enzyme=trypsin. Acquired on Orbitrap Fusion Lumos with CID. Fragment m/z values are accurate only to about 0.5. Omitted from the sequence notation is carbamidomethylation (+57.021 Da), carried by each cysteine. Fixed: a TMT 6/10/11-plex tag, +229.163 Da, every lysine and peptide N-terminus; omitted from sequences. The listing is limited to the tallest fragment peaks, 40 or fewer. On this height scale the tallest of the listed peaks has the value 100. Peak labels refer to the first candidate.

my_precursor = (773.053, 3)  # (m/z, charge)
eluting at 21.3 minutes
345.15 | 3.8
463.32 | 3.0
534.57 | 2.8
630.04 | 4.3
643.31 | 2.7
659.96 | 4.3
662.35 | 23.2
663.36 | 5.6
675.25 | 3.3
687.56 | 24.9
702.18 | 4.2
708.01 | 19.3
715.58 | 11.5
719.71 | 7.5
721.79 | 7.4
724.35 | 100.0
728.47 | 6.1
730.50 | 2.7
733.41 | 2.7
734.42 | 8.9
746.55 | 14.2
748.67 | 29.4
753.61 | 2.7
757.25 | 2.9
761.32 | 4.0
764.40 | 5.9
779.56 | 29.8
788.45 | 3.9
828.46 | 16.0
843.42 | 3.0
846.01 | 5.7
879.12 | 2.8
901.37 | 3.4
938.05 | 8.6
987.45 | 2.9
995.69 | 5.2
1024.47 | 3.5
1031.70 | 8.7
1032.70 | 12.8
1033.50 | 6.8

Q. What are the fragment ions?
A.
- y2, 463.32
- y5, 662.35
- b1, 345.15
- b5, 643.31
- b7, 901.37
- b8++, 630.04
- b9++, 687.56
- b11++, 828.46
- y9-H3PO4++, 659.96
- y10-H3PO4++, 724.35
- y15-H3PO4++, 938.05
- b10-H3PO4++, 721.79
- b11-H3PO4++, 779.56
- b13-H3PO4++, 843.42
- b14-H3PO4++, 879.12
- y5 M+1, 663.36

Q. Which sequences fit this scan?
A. DGGALEEKDS(ph)DGAASK
P(correct): 99%